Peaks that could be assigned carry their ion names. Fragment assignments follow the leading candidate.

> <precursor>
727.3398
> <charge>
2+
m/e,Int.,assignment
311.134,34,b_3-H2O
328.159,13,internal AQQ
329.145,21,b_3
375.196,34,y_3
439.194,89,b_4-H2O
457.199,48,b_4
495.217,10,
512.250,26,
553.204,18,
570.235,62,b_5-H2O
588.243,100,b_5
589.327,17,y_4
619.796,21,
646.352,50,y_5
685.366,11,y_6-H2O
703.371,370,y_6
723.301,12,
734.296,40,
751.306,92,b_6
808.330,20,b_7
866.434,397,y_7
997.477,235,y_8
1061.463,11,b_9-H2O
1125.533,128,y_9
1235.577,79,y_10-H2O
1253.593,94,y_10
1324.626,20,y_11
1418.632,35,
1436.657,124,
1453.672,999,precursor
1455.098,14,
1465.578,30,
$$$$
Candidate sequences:
1) EAQQMYGGK[hydroxyisobutyryl]EAR - very likely
Chemical formula: C60H96N18O22S; Precursor error: -1.2 ppm; Cleavages seen: 9 of 11; From protein: Prostaglandin E synthase 2 (Ptges2, Q8BWM0); Observed mass: 1452.665 Da

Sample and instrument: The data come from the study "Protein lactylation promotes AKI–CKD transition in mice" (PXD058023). The sample was sourced from Mus musculus. Experimental condition: material: kidney. The digesting enzyme was trypsin. For these measurements the instrument was timsTOF Pro. Fragments with a clear isotope pattern were recalculated as singly charged ions.